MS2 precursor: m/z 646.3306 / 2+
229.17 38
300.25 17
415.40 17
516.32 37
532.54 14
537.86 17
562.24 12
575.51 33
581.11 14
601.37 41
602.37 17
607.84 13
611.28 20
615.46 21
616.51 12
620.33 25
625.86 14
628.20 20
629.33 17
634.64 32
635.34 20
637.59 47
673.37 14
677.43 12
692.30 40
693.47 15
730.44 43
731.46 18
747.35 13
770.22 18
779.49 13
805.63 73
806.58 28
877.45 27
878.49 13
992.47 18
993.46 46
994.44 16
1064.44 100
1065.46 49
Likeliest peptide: LGEDFDVDILR
Certainty: near certain
Mods: none
Precursor mass error: +0.8 ppm
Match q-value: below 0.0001
Precursor neutral mass: 1290.647 Da
Matched peaks: 516.32: y4; 615.46: y5 +V; 730.44: y6 +D; 877.45: y7 +F; 992.47: y8 +D; 300.25: b3 +LGE; 562.24: b5 +DF; 677.43: b6 +D; 637.59: p-18^2; 731.46: y6 M+1; 878.49: y7 M+1

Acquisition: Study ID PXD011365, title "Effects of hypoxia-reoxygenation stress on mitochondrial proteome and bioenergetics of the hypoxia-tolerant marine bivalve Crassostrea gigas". The biological source of the sample is Magallana gigas. Conditions of this sample: material: gill mitochondria; extract: phosphoprotein-enriched mitochondrial proteins. Digestion: trypsin. The fragment scans are low resolution (about ±0.5 m/z).